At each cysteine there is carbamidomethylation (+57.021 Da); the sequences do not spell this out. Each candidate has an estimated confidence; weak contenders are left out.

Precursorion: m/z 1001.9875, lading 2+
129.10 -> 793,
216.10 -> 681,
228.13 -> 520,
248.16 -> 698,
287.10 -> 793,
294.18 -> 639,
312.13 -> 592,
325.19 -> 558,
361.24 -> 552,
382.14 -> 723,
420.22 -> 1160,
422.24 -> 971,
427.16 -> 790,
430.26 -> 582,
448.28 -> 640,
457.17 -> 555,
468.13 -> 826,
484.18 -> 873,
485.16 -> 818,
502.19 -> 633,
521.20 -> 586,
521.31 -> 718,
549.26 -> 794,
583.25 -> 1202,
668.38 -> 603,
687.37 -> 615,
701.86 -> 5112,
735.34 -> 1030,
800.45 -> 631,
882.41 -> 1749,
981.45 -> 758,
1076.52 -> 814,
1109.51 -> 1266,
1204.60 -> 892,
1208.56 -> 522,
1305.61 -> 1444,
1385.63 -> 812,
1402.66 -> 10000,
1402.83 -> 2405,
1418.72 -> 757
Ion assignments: 216.10: b2; 287.10: internal NN[Deamidated]G; 294.18: internal VPP; 312.13: b3-H2O; 325.19: internal PVQ; 420.22: y4; 422.24: internal PPVQ; 427.16: b4-H2O; 484.18: b5-H2O; 485.16: b5-NH3; 502.19: b5; 521.31: internal PPVQV; 549.26: y5; 583.25: b6-H2O; 668.38: internal PPVQVF; 701.86: y12²⁺; 735.34: y6; 882.41: y7
Peptide call: QSNN[Deamidated]GVPPVQVFWESTGR 85%
Modified residues: deamidation on N4
Elemental formula: C88H131N25O29
Mass error: +3.0 ppm
Intensity explained: 42%
Cleavages seen: 7 of 17
Taxon: Homo sapiens
Neutral mass: 2001.960 Da

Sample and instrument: Organism of origin: Homo sapiens. Recorded for this sample: clinical group: histologically normal; time: adult; material: ovary; extract: basic reversed-phase peptide fractionation; method: basic reversed-phase fractionation, LTQ Orbitrap Elite; fraction: 17. Protein cleavage by trypsin. MS/MS fragmentation: HCD.